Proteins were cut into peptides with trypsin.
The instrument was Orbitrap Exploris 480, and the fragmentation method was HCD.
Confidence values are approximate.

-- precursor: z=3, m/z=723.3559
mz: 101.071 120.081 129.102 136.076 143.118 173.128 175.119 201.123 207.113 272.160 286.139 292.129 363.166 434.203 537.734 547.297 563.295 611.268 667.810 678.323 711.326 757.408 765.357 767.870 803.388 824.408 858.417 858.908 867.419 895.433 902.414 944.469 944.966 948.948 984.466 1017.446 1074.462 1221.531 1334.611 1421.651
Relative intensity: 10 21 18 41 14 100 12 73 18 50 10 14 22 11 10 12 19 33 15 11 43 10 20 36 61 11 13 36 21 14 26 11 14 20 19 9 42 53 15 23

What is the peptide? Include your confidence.
SLAYQALSIFGDHSDVMSAR
ID confidence: 99%

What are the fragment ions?
175.12,y1
563.30,y5
678.32,y6
765.36,y7
902.41,y8
1017.45,y9
1074.46,y10
537.73,y10^2+
1221.53,y11
611.27,y11^2+
1334.61,y12
667.81,y12^2+
1421.65,y13
711.33,y13^2+
767.87,y14^2+
867.42,y16^2+
948.95,y17^2+
984.47,y18^2+
201.12,b2
272.16,b3
858.42,y16-H2O^2+
858.91,y16-NH3^2+
173.13,a2
292.13,internal YQ
363.17,internal AYQ
434.20,internal AYQA
101.07,imm Q
120.08,imm F
136.08,imm Y

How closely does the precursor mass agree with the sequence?
The theoretical m/z is 723.3529, which gives an error of +4.2 ppm.

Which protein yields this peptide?
Pyruvate flavodoxin/ferredoxin oxidoreductase domain protein (Amuc_0799, B2UQ98), residues 119 to 138.

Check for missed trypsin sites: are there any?
No.